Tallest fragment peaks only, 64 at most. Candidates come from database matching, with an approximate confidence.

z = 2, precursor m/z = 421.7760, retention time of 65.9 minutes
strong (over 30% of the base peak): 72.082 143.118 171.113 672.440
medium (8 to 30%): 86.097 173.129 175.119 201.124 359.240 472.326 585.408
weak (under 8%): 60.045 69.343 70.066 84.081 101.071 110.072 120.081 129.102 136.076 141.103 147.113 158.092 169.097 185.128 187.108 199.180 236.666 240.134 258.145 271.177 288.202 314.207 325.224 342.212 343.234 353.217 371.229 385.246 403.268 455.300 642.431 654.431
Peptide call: AVSLIALR
Estimated probability: 99%
PTMs: none; Formula: C38H71N11O10; Mass error: -1.3 ppm; Bonds covered: 6 of 7; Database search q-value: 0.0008; Observed mass: 841.537 Da
Fragment ions: {"175.119": "y1 +R", "288.202": "y2 +L", "359.240": "y3 +A", "472.326": "y4 +I", "236.666": "y4(2+)", "585.408": "y5 +L", "672.440": "y6 +S", "171.113": "b2 +AV", "258.145": "b3 +S", "371.229": "b4 +L", "158.092": "y1-NH3", "271.177": "y2-NH3", "342.212": "y3-NH3", "455.300": "y4-NH3", "654.431": "y6-H2O", "240.134": "b3-H2O", "353.217": "b4-H2O", "143.118": "a2", "343.234": "a4", "169.097": "internal VS-H2O", "173.129": "internal SL-CO", "185.128": "internal IA", "187.108": "internal VS", "201.124": "internal SL", "314.207": "internal SLI", "385.246": "internal SLIA", "60.045": "immonium S", "72.082": "immonium V", "86.097": "immonium L/I"}

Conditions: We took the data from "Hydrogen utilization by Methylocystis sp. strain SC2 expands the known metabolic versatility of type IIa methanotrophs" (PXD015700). The biological source of the sample is Methylocystis hydrogenophila. Recorded for this sample: strain: SC2; material: cells. Protease for the digest: trypsin. Instrument | Q Exactive.